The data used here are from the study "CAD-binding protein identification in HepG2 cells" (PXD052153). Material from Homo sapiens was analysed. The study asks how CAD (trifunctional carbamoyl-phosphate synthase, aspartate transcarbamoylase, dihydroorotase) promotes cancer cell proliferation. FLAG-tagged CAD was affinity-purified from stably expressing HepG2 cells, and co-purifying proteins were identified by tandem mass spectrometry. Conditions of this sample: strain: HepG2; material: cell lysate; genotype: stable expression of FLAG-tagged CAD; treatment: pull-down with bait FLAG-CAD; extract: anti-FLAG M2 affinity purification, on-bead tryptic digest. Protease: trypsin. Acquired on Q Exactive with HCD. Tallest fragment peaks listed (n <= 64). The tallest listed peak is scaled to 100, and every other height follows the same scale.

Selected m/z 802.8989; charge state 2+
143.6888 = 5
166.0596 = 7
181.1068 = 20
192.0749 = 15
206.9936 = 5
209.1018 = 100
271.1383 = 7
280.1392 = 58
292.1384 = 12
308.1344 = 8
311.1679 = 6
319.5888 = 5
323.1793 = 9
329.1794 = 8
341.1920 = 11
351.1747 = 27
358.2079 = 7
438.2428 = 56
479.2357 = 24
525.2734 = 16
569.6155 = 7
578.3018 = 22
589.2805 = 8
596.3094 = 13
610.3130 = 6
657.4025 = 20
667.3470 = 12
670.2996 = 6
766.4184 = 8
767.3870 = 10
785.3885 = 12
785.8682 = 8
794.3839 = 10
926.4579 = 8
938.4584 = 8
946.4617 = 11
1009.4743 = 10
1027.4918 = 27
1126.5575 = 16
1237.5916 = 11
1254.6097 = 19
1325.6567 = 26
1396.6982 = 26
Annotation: 181.1068: a2 | 209.1018: b2 | 271.1383: int. AAQ | 280.1392: b3 | 292.1384: int. PH(cam) | 311.1679: int. QVT-18 | 323.1793: y2-18 | 329.1794: int. QVT | 341.1920: y2 | 351.1747: b4 | 438.2428: y3 | 479.2357: b5 | 525.2734: y4 | 578.3018: b6 | 596.3094: y5 | 667.3470: y6 | 766.4184: y7 | 767.3870: y14(2+) | 794.3839: precursor-17(2+) | 926.4579: y8 | 938.4584: b9 | 1009.4743: b10 | 1027.4918: y9 | 1126.5575: y10 | 1237.5916: y11-17 | 1254.6097: y11 | 1325.6567: y12 | 1396.6982: y13
What it could be:
1. AHAAQVTC(cam)VAASPH(cam)K | 0.75
Measured neutral mass: 1603.783 Da